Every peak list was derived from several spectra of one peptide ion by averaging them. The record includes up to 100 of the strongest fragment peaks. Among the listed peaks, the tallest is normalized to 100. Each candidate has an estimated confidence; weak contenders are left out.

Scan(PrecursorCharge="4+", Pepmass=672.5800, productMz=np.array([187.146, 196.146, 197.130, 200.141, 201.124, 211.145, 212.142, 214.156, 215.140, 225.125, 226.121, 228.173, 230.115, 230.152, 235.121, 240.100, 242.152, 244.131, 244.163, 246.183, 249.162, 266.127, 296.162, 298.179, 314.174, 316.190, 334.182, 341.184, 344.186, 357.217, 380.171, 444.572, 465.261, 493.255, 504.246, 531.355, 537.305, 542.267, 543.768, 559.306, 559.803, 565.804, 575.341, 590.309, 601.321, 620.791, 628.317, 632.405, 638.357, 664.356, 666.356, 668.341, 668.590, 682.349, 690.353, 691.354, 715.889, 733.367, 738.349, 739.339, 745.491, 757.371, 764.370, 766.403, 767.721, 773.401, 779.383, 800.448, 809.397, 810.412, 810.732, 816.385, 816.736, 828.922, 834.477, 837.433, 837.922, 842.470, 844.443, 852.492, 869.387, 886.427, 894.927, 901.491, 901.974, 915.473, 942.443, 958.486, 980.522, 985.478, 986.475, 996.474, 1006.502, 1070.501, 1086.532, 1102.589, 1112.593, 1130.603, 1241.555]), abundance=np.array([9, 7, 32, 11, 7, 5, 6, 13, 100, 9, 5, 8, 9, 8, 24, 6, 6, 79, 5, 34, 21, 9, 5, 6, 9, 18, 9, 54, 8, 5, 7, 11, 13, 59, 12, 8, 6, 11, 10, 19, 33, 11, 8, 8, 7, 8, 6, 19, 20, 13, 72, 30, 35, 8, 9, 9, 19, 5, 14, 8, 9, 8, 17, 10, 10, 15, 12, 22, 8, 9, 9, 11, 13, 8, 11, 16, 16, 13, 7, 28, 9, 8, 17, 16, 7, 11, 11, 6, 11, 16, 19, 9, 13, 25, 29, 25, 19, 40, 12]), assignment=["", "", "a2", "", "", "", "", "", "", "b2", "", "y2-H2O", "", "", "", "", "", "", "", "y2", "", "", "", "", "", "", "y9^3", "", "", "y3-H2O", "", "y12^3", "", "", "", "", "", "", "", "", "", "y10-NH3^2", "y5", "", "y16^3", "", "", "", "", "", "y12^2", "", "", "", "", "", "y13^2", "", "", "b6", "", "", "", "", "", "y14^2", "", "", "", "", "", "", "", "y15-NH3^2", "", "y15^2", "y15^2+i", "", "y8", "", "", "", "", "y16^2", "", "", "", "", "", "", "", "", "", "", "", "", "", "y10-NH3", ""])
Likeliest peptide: Q[Gln->pyro-Glu]LEQEQM[Oxidation]KQDVPSFRPGDTVEVK
ID confidence: 99%
Lower-ranked matches: none in contention
Modified residues: cyclisation to pyroglutamate on Q1 and oxidation on M7; Calculated mass: 2686.2908 Da; Protein: Large ribosomal subunit protein bL19 (rplS, P0A7K6); Residues: 7-29; Order not fixed by the main ion series: Q1-L2, E3-Q6, P12-F14, P16-D18, T19-E21, V22-K23

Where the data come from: Sample: Escherichia coli. The technique used to fragment the peptides was HCD.